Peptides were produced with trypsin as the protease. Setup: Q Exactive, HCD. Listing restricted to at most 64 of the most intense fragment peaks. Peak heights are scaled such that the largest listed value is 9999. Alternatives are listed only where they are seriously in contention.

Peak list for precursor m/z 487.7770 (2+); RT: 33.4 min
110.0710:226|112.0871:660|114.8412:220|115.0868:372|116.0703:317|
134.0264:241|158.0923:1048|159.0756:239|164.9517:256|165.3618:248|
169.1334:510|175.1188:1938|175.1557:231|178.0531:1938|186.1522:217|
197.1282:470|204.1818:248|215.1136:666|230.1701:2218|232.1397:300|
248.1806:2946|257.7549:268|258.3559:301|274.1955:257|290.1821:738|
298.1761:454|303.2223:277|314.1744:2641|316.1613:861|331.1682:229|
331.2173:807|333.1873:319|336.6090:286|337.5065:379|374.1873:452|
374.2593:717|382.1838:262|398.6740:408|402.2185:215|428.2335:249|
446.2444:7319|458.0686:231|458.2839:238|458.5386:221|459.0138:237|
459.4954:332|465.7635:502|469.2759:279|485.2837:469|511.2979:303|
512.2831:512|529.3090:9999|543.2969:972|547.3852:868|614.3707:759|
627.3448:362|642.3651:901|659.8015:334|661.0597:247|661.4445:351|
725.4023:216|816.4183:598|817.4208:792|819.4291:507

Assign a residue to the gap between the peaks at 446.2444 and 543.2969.
The two peaks differ by 97.0525; this matches proline (P), residue mass 97.0528.

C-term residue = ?
R = arginine.

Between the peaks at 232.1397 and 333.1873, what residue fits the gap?
Observed difference: 101.0476. Matching residue: threonine (T). Residue mass: 101.0477.

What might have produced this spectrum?
[TMT6plex]-TDPVTGR
Est. probability: 99%

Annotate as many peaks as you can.
ion	m/z
y5	529.3090
b2	446.2444
whole tag	230.1701
y1	175.1188
y1-NH3	158.0923
b3	543.2969
b4	642.3651
y3-NH3	316.1613
b1	331.2173
a4	614.3707
y2-NH3	215.1136
imm. R-NH3	112.0871
y5-NH3	512.2831
internal PV-CO	169.1334
internal PV	197.1282
internal PVT	298.1761
y3	333.1873
y5-H2O	511.2979
y2	232.1397
a1	303.2223
b2-H2O	428.2335
internal TG	159.0756
b5-H2O	725.4023

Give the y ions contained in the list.
y1, y2, y3 and y5.

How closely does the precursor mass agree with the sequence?
Expected m/z 487.7771; deviation -0.1 ppm.

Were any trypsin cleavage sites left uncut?
Zero.

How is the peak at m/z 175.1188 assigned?
At m/z 175.1188 the ion is y1, which denotes the last residue (R), charge 1+.